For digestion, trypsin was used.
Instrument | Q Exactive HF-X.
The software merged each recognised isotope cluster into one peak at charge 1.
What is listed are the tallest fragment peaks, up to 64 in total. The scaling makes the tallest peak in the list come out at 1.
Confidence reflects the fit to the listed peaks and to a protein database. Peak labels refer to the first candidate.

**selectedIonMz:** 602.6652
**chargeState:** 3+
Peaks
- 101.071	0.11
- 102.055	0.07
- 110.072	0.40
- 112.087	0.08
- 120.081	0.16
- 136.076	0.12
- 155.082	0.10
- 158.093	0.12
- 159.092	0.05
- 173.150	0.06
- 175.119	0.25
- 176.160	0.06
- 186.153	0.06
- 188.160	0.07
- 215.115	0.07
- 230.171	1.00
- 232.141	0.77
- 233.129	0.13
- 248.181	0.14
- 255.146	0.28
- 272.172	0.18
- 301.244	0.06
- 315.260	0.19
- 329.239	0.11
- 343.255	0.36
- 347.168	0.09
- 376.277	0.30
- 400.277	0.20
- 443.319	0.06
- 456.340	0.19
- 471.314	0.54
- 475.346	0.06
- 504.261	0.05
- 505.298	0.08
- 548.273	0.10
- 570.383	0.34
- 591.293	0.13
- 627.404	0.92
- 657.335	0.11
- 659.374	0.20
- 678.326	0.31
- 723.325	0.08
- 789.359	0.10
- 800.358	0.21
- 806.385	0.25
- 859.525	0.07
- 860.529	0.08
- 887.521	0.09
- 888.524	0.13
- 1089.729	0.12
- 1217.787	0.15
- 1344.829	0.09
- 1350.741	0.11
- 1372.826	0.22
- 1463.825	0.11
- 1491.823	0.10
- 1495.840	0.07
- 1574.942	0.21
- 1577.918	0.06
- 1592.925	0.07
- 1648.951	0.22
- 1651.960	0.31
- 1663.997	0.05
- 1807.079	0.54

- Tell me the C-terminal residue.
  Arginine [R].

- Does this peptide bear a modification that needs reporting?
  Yes. To report: a TMT 6/10/11-plex tag on the N-terminus.

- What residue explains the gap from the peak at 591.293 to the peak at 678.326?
  That is a gap of 87.033, so it matches serine (S) (residue mass 87.032).

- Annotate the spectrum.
  m/z 175.119: y1 +R
m/z 272.172: y2 +P
m/z 504.261: y4 +TM
m/z 591.293: y5 +S
m/z 678.326: y6 +S
m/z 806.385: y7 +Q
m/z 329.239: b1 +(+229.16)-V
m/z 400.277: b2 +A
m/z 471.314: b3 +A
m/z 570.383: b4 +V
m/z 627.404: b5 +G
m/z 887.521: b7 +PY
m/z 158.093: y1-NH3
m/z 255.146: y2-NH3
m/z 789.359: y7-NH3
m/z 301.244: a1
m/z 443.319: a3
m/z 859.525: a7
m/z 101.071: Imm-Q
m/z 112.087: Imm-R-NH3
m/z 136.076: Imm-Y
m/z 230.171: whole tag

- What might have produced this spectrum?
  1. (+229.16)-VAAVGPYIQSSTMPR 99%

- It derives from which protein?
  Apoptosis-stimulating of p53 protein 2 (TP53BP2, Q13625), residues 344 to 358.